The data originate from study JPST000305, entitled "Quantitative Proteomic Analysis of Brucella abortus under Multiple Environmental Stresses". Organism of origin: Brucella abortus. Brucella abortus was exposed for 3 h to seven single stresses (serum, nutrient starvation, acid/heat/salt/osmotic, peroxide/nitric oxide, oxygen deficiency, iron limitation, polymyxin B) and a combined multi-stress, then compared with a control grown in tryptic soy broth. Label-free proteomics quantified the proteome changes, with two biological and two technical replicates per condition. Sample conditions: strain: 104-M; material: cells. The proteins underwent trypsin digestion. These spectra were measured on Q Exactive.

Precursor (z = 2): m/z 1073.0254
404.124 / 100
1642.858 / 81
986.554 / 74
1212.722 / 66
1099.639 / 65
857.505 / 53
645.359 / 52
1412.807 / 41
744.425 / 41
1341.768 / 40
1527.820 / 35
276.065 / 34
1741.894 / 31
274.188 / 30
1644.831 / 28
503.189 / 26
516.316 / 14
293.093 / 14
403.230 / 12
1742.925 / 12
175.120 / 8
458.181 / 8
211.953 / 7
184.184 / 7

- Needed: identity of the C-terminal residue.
  Arginine [R].

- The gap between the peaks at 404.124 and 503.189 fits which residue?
  Between the peaks lies a gap of 99.065, matching valine (V), for which the residue mass is 99.068.

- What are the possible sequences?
  C(+57.02)DQVDDAELLELVELEVR, probability 99%

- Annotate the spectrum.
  [(404.124, "b3"), (1642.858, "y14"), (986.554, "y8"), (1212.722, "y10"), (1099.639, "y9"), (857.505, "y7"), (645.359, "y5"), (1412.807, "y12"), (744.425, "y6"), (1341.768, "y11"), (1527.820, "y13"), (276.065, "b2"), (274.188, "y2"), (503.189, "b4"), (516.316, "y4"), (403.230, "y3"), (175.120, "y1")]

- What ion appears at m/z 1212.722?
  The signal at m/z 1212.722 is annotated y10: the last 10 residues (LLELVELEVR), charge 1+.

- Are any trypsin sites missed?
  Missed cleavages: none.